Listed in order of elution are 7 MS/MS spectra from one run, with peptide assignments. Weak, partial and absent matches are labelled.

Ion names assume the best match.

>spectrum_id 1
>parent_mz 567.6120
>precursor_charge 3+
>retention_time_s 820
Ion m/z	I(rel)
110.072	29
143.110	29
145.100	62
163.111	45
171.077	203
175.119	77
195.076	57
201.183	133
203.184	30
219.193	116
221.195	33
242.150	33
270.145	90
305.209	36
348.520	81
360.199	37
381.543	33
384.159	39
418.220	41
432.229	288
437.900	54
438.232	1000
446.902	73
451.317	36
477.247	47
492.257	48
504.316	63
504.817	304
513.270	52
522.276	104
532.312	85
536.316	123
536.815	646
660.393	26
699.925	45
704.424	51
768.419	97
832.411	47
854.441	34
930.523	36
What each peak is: nothing assigned
Peptide call: unidentified

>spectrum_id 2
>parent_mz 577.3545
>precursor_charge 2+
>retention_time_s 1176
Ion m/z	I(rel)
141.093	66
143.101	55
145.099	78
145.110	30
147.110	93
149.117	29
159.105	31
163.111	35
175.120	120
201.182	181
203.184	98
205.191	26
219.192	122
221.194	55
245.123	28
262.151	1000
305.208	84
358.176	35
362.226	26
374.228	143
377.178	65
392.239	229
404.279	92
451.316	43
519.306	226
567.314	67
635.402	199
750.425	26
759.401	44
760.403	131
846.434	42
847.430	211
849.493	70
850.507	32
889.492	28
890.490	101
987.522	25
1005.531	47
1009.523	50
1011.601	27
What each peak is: nothing assigned
Peptide call: not identified

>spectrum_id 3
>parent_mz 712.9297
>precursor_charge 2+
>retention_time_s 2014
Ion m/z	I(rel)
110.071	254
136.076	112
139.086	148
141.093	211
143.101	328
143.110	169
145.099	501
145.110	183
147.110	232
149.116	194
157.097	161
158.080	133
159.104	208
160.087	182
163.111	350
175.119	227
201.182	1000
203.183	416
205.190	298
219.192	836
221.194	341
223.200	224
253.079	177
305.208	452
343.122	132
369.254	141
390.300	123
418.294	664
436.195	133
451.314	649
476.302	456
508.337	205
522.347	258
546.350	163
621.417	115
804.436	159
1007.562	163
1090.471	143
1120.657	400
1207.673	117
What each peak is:
  451.314 y1
  508.337 y2
  621.417 y3
  1007.562 y6
  418.294 b1
  546.350 b2
  804.436 b4
  390.300 a1
  305.208 intact tag
Peptide call: [iTRAQ8plex]-IQEELGK[iTRAQ8plex] (75%); else something unlisted (25%)

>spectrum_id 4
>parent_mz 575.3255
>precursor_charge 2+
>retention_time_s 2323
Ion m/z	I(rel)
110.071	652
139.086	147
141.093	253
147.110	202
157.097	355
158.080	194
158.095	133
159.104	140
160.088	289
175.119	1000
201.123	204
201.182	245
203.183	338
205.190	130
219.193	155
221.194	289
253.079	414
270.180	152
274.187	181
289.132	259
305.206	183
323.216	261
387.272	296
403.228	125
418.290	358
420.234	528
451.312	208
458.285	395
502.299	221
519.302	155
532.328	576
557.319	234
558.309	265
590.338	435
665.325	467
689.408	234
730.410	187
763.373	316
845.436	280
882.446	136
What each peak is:
  175.119 y1
  387.272 y3
  502.299 y4
  730.410 y6
  763.373 b4
  158.095 y1-17
Peptide call: [iTRAQ8plex]-DLDDVLR (65%); else something unlisted (35%)

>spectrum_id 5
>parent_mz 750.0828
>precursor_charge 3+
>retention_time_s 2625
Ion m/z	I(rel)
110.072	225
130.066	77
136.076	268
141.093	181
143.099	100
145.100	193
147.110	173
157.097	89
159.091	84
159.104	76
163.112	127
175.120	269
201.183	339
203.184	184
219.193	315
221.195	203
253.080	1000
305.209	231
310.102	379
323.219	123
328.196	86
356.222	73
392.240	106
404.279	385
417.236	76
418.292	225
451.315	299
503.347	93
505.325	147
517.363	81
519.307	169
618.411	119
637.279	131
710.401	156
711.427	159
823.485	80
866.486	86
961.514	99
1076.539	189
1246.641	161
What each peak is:
  175.120 y1
  519.307 y6^2
  404.279 b1
  517.363 b2
  866.486 b5
  136.076 Imm-Y
  305.209 intact tag
Peptide call: [iTRAQ8plex]-VLGYEMVDGEMIK[iTRAQ8plex]R (70%); else something unlisted (30%)

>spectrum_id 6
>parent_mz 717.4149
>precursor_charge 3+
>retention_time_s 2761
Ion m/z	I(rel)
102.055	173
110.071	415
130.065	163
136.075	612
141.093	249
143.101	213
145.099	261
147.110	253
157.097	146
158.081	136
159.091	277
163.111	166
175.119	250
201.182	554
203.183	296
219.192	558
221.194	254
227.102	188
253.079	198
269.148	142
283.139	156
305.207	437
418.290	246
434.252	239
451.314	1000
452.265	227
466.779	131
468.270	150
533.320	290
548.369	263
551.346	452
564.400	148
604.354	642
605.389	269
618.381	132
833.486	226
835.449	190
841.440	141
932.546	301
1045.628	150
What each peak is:
  451.314 y1
  548.369 y2
  605.389 y3
  551.346 b2
  932.546 b6
  1045.628 b7
  283.139 int(PGQ)
  102.055 Imm-E
Peptide call: [iTRAQ8plex]-FVPGQVIIEEEGPK[iTRAQ8plex] (98%)
Taxon: Penaeus vannamei

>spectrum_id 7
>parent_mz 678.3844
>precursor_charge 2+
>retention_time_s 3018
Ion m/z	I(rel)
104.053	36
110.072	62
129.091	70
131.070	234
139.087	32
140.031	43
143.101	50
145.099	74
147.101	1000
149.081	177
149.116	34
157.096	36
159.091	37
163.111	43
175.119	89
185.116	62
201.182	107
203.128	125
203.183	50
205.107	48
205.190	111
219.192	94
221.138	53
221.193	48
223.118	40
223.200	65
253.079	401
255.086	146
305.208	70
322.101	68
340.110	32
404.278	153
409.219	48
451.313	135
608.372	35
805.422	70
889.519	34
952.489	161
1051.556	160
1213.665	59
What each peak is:
  175.119 y1
  409.219 y3
  805.422 y7
  952.489 y8
  404.278 b1
  608.372 b3
Peptide call: [iTRAQ8plex]-VFGPLEFSR (80%); else something unlisted (20%)

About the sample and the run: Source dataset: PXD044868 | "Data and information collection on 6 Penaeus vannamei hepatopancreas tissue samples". The sample was prepared from Penaeus vannamei. The sample: material: hepatopancreas; treatment: white spot syndrome virus infection; time: 12 h post infection. The enzyme used for digestion was trypsin. The instrument used was Q Exactive HF.